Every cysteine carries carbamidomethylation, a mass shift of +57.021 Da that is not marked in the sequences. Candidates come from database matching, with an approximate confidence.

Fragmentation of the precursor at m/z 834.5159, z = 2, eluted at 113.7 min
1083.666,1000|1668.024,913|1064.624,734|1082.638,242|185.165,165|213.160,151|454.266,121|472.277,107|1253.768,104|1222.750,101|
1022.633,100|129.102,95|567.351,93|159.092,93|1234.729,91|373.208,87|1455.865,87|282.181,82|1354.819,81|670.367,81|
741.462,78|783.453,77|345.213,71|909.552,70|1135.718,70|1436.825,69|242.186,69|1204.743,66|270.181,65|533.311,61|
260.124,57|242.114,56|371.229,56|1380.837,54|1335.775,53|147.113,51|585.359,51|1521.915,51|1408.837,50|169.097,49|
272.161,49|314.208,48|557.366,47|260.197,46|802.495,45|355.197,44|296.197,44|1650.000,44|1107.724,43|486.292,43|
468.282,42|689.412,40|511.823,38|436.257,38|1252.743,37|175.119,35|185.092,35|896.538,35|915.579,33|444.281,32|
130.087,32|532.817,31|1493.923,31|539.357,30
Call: VLTTGLPALISWIKR, 0.99
Modified residues: none; Molecular formula: C79H134N20O19; Theoretical neutral mass: 1667.0134 Da; Error: +2.3 ppm; Matched intensity: 56%; Protein's organism: Apis mellifera
Marked peaks:
159.092: immonium W
175.119: y1
185.165: a2
213.160: b2
242.114: internal TTG-H2O
260.124: internal TTG
272.161: internal TGL
282.181: internal LPA
296.197: b3-H2O
314.208: b3
373.208: internal LTTG
444.281: a5
454.266: b5-H2O
472.277: b5
557.366: a6
567.351: b6-H2O
585.359: b6
689.412: y5
802.495: y6
915.579: y7
1083.666: y9
1234.729: b12-H2O
1252.743: b12
1253.768: y11
1354.819: y12
1455.865: y13
1493.923: b14
1668.024: p

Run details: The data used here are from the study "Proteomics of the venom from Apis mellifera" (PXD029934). The sample derives from Apis mellifera. Conditions of this sample: material: crude venom. The protease here was trypsin. The spectra were recorded on Q Exactive HF-X.